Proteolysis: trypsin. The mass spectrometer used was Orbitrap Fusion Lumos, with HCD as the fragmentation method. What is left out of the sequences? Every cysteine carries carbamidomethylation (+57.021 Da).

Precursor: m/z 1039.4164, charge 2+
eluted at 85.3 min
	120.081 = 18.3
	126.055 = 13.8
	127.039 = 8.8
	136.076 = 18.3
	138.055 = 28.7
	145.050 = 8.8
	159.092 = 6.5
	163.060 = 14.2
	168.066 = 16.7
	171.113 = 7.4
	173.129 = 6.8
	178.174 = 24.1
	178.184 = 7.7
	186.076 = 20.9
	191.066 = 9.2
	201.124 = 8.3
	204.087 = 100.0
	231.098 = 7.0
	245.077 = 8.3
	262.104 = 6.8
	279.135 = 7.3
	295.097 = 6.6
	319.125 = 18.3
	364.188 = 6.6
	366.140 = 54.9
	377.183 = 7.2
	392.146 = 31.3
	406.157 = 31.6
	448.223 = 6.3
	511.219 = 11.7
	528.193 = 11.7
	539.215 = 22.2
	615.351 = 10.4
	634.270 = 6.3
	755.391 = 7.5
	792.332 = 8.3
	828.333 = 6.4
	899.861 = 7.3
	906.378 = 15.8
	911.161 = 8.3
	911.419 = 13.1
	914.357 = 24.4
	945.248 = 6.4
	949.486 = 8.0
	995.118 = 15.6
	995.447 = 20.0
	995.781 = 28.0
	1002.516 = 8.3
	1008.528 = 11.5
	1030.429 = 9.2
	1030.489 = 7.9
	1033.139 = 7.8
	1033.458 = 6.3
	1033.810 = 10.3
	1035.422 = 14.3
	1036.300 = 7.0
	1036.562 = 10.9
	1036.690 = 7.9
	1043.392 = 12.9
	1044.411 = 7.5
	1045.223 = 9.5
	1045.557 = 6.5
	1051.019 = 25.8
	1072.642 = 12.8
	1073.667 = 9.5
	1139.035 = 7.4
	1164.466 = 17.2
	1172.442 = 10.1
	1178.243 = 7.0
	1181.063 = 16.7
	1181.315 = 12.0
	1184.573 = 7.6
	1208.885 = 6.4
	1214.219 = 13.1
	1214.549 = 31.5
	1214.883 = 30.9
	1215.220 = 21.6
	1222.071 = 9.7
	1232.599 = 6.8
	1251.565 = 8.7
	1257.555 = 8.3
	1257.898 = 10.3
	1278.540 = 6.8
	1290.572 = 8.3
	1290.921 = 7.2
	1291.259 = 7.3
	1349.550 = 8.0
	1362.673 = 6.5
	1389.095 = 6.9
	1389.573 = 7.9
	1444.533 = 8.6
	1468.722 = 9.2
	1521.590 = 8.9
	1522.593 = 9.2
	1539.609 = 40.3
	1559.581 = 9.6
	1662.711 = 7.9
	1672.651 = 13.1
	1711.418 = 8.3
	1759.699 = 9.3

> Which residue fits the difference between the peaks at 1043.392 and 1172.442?
Measured gap 129.050 versus residue mass 129.043: a match to glutamate (E).

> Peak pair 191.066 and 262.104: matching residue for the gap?
The difference is 71.038, which corresponds to alanine (A), residue mass 71.037.

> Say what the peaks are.
1539.609: y15
406.157: y5
392.146: b3
914.357: b7
539.215: b4
136.076: Y immonium
120.081: F immonium
319.125: y4
1164.466: y12
906.378: y10
1035.422: y11
1672.651: b14
1043.392: b8
511.219: a4
1172.442: b9
1559.581: b13
1759.699: b15
1522.593: y15-NH3
191.066: y2
1521.590: y15-H2O
792.332: y9
245.077: b2
262.104: y3
634.270: y7

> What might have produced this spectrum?
EDFFPDYEENGTDLSGAGD, probability 0.98

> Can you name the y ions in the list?
y2, y3, y4, y5, y7, y9, y10, y11, y12 and y15.

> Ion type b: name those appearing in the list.
b2, b3, b4, b7, b8, b9, b13, b14 and b15.

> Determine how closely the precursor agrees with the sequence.
Referenced to the computed m/z of 1039.4109, the error is +5.3 ppm.

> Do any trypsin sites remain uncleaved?
None.